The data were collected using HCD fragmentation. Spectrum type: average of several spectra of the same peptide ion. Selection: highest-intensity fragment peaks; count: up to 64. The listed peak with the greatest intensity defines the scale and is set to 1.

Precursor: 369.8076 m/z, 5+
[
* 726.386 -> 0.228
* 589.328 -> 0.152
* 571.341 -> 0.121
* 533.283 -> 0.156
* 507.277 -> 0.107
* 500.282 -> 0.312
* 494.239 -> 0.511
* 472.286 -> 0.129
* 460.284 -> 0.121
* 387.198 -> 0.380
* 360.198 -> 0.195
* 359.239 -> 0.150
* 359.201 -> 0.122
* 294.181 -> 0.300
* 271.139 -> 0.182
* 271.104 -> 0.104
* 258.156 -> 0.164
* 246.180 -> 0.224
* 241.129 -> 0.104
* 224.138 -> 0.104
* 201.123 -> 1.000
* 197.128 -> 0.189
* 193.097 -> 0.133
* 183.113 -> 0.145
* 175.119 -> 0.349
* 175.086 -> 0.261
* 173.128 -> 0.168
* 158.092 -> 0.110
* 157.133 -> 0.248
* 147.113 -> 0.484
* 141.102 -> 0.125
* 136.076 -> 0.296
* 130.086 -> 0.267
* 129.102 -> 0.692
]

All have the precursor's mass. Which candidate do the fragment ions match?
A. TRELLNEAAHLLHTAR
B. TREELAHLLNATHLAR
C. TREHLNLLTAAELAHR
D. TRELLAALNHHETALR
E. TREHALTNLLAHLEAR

Answer: D
For the b and y ions, the match counts are 4 for A, 5 for B, 4 for C, 8 for D and 3 for E.

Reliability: 99%
Peak identities: y1 at 175.119, y3 at 359.239, y4 at 460.284, y5 at 589.328, y6 at 726.386, b2 at 258.156, b3 at 387.198, b4 at 500.282, y1-NH3 at 158.092, b2-NH3 at 241.129, a3 at 359.201, a4 at 472.286